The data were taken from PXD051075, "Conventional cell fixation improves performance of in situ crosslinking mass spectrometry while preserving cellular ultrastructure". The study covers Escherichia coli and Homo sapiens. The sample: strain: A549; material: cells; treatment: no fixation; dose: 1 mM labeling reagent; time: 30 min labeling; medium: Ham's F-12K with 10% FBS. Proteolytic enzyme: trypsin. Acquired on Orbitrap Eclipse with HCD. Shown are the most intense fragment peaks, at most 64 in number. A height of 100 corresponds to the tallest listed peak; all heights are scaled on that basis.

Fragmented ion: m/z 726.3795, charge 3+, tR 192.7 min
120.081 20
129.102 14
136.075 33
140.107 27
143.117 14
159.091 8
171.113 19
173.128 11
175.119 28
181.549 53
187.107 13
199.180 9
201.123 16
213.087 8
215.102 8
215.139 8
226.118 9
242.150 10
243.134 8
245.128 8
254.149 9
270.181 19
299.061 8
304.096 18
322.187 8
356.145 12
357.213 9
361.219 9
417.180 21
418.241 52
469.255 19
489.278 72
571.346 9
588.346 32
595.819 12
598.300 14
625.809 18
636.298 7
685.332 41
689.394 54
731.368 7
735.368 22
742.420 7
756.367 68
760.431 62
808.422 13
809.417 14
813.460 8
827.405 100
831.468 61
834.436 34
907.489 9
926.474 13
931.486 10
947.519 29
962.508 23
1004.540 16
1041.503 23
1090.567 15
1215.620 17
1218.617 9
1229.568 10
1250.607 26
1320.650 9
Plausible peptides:
- GLVSTLQSATEQMAATVAGSVR (0.99)
Modified residues: none
Monoisotopic mass: 2176.1158 Da
Explained intensity: 38%
Taxon: Homo sapiens
Order not shown by the fragments: G1-L2, T5-L6, Q7-A9, T10-E11, S20-V21
Ions assigned: y(5)+ at 489.28, y(8)+ at 760.43, y(9)+ at 831.47, y(7)+ at 689.39, y(4)+ at 418.24, y(6)+ at 588.35, y(1)+ at 175.12, y(10)+ at 962.51, b(2)+ at 171.11, b(3)+ at 270.18, b(12)+ at 1215.62, y(11)+ at 1090.57, a(2)+ at 143.12, y(3)+ at 361.22, b(4)+ at 357.21, b(6)+ at 571.35, y(13)+ at 1320.65, y(9)-H2O+ at 813.46, y(8)-H2O+ at 742.42
Likely also present: AGYTDKVVIGMDVAASEFFR, 3+, precursor 726.03. Ions: y(2)+ at 322.19, y(3)+ at 469.26, y(4)+ at 598.30, b(6)+ at 636.30, y(5)+ at 685.33, b(7)+ at 735.37, y(6)+ at 756.37, y(7)+ at 827.41, b(8)+ at 834.44, y(8)+ at 926.47, b(9)+ at 947.52, b(10)+ at 1004.54, y(9)+ at 1041.50, y(11)+ at 1229.57, b(12)+ at 1250.61